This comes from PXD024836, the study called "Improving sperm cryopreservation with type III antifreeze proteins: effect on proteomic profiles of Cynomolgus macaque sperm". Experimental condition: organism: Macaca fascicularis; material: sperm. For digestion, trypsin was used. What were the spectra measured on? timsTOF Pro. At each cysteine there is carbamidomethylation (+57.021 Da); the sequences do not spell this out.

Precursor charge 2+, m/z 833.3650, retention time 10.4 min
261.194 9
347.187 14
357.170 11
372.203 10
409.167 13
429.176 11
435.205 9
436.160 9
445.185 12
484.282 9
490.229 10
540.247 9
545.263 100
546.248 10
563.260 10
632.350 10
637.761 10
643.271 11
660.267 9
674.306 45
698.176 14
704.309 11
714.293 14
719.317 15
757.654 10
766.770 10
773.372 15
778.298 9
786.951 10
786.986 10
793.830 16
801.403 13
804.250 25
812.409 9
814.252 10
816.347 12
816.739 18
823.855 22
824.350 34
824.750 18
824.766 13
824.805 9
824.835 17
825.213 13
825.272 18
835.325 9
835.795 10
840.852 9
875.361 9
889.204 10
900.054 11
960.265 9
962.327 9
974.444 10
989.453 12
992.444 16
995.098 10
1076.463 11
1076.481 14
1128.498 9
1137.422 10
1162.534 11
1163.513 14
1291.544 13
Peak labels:
mz,ion
545.263,y5
674.306,y6
773.372,y7
1162.534,y11
992.444,b10
357.170,b4-H2O
875.361,b9-H2O
Putative peptide: SSSLESSSQVEPGTDR
Chance of being right: 0.85
Other candidates: none
PTMs: none | Chemical formula: C65H108N20O31 | Monoisotopic mass: 1664.7489 Da | Mass error: -20.1 ppm | Neutral mass: 1664.715 Da | Stretches of unproven order: S1-E5, S6-Q9, P12-R16